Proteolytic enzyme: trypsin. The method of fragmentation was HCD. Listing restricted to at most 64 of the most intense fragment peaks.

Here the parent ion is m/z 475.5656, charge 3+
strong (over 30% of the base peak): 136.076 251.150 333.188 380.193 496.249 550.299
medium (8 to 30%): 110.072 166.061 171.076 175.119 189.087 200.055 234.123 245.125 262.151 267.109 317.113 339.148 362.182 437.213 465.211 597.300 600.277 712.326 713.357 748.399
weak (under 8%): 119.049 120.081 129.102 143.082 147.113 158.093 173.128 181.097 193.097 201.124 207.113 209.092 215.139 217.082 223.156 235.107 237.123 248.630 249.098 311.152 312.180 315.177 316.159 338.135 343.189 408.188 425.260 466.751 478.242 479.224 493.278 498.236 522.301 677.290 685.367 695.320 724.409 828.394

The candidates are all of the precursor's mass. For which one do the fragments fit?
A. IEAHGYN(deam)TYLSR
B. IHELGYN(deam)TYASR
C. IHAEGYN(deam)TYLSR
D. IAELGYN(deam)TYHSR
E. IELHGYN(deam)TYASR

Select B (IHELGYN(deam)TYASR).

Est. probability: 99%
Fragment assignments: 110.07 is H immonium | 136.08 is Y immonium | 158.09 is y1-NH3 | 175.12 is y1 | 189.09 is internal N(deam)T-CO | 207.11 is internal YA-CO | 217.08 is internal N(deam)T | 223.16 is a2 | 235.11 is internal YA | 245.13 is y2-NH3 | 248.63 is y4++ | 249.10 is internal HE-H2O | 251.15 is b2 | 262.15 is y2 | 267.11 is internal HE | 315.18 is y3-H2O | 316.16 is y3-NH3 | 333.19 is y3 | 362.18 is b3-H2O | 380.19 is b3 | 437.21 is internal HELG | 478.24 is y4-H2O | 479.22 is y4-NH3 | 493.28 is b4 | 496.25 is y4 | 522.30 is a5 | 550.30 is b5 | 597.30 is y5 | 685.37 is a6 | 712.33 is y6 | 713.36 is b6 | 828.39 is b7